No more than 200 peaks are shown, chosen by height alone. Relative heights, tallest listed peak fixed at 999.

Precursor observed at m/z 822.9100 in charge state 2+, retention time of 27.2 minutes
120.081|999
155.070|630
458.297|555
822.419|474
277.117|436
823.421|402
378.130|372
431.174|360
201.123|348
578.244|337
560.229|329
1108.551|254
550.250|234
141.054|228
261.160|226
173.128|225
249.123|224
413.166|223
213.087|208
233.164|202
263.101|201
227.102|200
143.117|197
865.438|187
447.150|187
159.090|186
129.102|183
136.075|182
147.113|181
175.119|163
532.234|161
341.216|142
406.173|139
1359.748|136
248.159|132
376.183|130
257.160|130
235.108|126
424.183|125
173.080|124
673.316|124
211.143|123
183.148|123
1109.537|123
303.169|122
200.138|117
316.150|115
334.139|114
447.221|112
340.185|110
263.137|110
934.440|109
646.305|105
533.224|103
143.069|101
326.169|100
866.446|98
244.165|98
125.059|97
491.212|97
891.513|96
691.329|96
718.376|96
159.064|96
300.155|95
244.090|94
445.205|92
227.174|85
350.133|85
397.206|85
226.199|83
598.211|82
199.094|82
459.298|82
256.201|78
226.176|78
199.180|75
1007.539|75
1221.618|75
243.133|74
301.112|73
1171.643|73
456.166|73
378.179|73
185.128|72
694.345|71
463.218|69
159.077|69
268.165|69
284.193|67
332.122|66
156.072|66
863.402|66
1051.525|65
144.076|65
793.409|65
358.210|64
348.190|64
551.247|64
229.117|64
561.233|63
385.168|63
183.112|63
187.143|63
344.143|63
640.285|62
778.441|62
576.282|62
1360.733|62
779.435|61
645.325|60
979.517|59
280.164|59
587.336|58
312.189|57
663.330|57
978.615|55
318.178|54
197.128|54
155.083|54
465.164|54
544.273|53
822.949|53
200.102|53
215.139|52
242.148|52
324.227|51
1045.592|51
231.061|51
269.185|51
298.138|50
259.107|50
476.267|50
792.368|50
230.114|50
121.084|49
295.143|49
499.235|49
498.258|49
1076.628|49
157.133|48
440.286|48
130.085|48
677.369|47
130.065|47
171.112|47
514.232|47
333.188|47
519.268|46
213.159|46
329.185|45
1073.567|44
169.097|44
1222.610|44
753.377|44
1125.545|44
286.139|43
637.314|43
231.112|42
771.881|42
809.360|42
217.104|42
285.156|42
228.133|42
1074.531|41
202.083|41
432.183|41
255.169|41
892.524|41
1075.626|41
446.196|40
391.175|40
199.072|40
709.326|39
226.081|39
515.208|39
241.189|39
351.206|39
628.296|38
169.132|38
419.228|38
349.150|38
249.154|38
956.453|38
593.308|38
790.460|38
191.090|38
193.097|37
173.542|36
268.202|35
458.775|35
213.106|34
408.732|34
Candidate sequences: {"EFFLGWFMEPLTK": "confident"}
Elemental formula: C82H113N15O19S | Mass error: -0.2 ppm | Matched intensity: 23% | Bonds covered: 10 of 12 | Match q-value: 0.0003 | Neutral mass: 1643.805 Da | Order not shown by the fragments: E1-F2, P10-L11
Peak annotations: immonium F (120.081); immonium F isotope (121.084); y1-H2O (129.102); y1-NH3 (130.085); y1 (147.113); immonium W (159.090); y2 (248.159); a2 (249.123); b2-H2O (259.107); b2 (277.117); int. PLT (312.189); int. FLG (318.178); int. EPL (340.185); int. GWF (391.175); b3-H2O (406.173); b3 (424.183); y4-H2O (440.286); y4 (458.297); y4 isotope (459.298); b5-H2O (576.282); y5 (587.336); y6 (718.376); y7 (865.438); y7 isotope (866.446); y8 (1051.525); y9 (1108.551); y10 (1221.618); y10 isotope (1222.610)

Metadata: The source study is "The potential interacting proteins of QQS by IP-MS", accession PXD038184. Organism(s): Arabidopsis thaliana. The sample: material: anthers; time: flower stage 12-15; extract: immunoprecipitate. The digestion used trypsin. Spectra were acquired by HCD fragmentation; the instrument was LTQ.